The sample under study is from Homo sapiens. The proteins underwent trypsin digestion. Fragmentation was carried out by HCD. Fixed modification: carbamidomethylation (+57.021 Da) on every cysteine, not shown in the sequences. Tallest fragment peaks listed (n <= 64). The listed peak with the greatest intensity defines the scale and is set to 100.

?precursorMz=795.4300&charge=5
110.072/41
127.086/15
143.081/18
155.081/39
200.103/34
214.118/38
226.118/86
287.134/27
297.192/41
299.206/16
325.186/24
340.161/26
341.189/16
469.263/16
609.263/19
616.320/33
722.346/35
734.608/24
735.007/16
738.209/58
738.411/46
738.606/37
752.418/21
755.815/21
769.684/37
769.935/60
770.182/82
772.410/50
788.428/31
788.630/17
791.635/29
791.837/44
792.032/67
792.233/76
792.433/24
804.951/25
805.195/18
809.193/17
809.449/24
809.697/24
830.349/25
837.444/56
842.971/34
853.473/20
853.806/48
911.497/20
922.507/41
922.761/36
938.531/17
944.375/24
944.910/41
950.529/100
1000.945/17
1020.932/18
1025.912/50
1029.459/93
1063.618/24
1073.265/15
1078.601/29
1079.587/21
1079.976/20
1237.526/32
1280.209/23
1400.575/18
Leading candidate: QASPQNLGTPGLLHPQ[+0.9840]TSPLLHSLVGQHILSVQQFTK, less likely / QASPQNLGTPGLLHPQTSPLLHSLVGQHILSVQQFTK selected as M+1, less likely / QASPQN[+0.9840]LGTPGLLHPQTSPLLHSLVGQHILSVQQFTK, less likely / QASPQ[+0.9840]NLGTPGLLHPQTSPLLHSLVGQHILSVQQFTK, less likely
Observed mass: 3972.114 Da
Explained peaks (best match): y8 (950.529), p-NH3^5 M+1 (792.233), p-NH3^5 (792.032), y34^5 (738.209), y7 (837.444), y23^3 (853.806), y34^5 M+1 (738.411), immonium H (110.072), y34^5 M+2 (738.606), b7-NH3 (722.346), b2 (200.103), y15^2 (842.971), b3 (287.134), int(PQN) (340.161), p-NH3^5 M+2 (792.433), y9 (1063.618), y23^2 (1280.209), y16^2 (911.497), b6-NH3 (609.263)